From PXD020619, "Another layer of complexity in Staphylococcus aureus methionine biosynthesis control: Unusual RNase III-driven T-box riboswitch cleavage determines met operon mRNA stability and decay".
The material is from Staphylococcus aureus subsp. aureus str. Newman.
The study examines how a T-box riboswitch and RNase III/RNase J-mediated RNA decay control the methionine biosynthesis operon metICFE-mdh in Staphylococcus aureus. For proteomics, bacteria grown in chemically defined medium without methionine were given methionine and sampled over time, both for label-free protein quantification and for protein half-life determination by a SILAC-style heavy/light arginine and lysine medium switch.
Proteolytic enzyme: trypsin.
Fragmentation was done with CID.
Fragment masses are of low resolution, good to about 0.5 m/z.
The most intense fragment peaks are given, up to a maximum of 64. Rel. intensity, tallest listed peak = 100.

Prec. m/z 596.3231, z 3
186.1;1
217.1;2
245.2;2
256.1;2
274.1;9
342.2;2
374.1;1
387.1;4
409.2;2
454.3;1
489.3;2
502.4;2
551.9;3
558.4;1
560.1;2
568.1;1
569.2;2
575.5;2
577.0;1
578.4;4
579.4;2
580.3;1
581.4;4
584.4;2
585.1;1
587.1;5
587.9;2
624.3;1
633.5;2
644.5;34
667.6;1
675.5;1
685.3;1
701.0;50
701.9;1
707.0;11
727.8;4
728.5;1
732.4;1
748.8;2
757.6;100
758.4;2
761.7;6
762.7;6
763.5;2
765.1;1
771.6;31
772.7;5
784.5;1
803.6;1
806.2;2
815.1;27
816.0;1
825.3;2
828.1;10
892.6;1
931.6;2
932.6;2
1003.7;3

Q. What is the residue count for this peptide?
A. Residues: 16.

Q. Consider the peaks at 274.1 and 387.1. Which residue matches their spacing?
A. With a residue mass of 113.1, leucine or isoleucine (L/I) matches the gap of 113.0.

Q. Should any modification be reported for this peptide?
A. Yes, it has carbamidomethylation on the N-terminus.

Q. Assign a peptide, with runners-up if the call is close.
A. [Carbamidomethyl]-TDLINAVAEQADLTKK [fairly high]

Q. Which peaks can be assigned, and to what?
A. b2 274.1, b3 387.1, y9^2 502.4, y10^2 551.9, y11-18^2 578.4, y12^2 644.5, y13^2 701.0, y14^2 757.6, y15^2 815.1, y9 1003.7

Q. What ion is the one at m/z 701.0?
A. m/z 701.0, ion y13^2, the last 13 residues (INAVAEQADLTKK), charge 2+.